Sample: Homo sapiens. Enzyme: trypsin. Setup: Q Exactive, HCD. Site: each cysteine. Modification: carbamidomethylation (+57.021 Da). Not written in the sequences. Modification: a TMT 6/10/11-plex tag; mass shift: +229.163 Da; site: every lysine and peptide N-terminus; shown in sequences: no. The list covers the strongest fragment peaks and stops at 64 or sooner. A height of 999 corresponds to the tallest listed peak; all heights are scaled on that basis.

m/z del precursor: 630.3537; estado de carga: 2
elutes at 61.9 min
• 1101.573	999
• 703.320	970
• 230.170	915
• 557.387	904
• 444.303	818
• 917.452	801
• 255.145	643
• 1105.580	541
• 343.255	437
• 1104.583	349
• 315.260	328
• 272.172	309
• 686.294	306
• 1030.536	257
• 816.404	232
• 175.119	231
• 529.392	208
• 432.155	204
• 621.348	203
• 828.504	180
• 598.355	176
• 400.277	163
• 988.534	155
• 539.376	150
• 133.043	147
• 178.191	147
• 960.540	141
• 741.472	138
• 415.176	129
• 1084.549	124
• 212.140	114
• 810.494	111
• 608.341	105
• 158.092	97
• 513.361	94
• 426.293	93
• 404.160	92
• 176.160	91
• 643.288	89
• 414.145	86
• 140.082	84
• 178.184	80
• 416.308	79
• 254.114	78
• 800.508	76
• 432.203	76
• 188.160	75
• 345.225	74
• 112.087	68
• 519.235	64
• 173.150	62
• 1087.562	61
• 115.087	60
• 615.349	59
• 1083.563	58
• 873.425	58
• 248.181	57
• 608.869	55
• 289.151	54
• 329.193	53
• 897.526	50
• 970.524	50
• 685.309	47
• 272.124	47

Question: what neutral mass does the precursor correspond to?
The value is 1258.693 Da, the product of (m/z − 1.00728) and 2.

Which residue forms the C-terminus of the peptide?
Arginine (R)

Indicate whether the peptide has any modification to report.
No, none to report.

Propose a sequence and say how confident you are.
LTIPSSCPR, 99%

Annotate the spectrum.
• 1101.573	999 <?>
• 703.320	970 <y6>
• 230.170	915 <cleaved tag>
• 557.387	904 <b3>
• 444.303	818 <b2>
• 917.452	801 <y8>
• 255.145	643 <y2-17>
• 1105.580	541 <?>
• 343.255	437 <b1>
• 1104.583	349 <?>
• 315.260	328 <a1>
• 272.172	309 <y2>
• 686.294	306 <y6-17>
• 1030.536	257 <?>
• 816.404	232 <y7>
• 175.119	231 <y1>
• 529.392	208 <a3>
• 432.155	204 <internal PSSC>
• 621.348	203 <prec-18^2>
• 828.504	180 <b6>
• 598.355	176 <?>
• 400.277	163 <?>
• 988.534	155 <b7>
• 539.376	150 <b3-18>
• 133.043	147 <imm C(cam)>
• 178.191	147 <?>
• 960.540	141 <a7>
• 741.472	138 <b5>
• 415.176	129 <y3-17>
• 1084.549	124 <?>
• 212.140	114 <?>
• 810.494	111 <b6-18>
• 608.341	105 <?>
• 158.092	97 <y1-17>
• 513.361	94 <?>
• 426.293	93 <b2-18>
• 404.160	92 <?>
• 176.160	91 <?>
• 643.288	89 <?>
• 414.145	86 <?>
• 140.082	84 <?>
• 178.184	80 <?>
• 416.308	79 <a2>
• 254.114	78 <internal PSS-18>
• 800.508	76 <a6>
• 432.203	76 <y3>
• 188.160	75 <?>
• 345.225	74 <?>
• 112.087	68 <imm R-17>
• 519.235	64 <y4>
• 173.150	62 <?>
• 1087.562	61 <?>
• 115.087	60 <?>
• 615.349	59 <?>
• 1083.563	58 <?>
• 873.425	58 <?>
• 248.181	57 <?>
• 608.869	55 <?>
• 289.151	54 <?>
• 329.193	53 <?>
• 897.526	50 <?>
• 970.524	50 <b7-18>
• 685.309	47 <y6-18>
• 272.124	47 <internal PSS>

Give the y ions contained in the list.
y1, y2, y3, y4, y6, y7 and y8.

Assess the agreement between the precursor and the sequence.
Theoretical m/z = 630.3526, thus error = +1.7 ppm.

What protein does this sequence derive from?
Mitogen-activated protein kinase kinase kinase 20 (MAP3K20, Q9NYL2), residues 225 to 233.

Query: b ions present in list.
b1, b2, b3, b5, b6 and b7.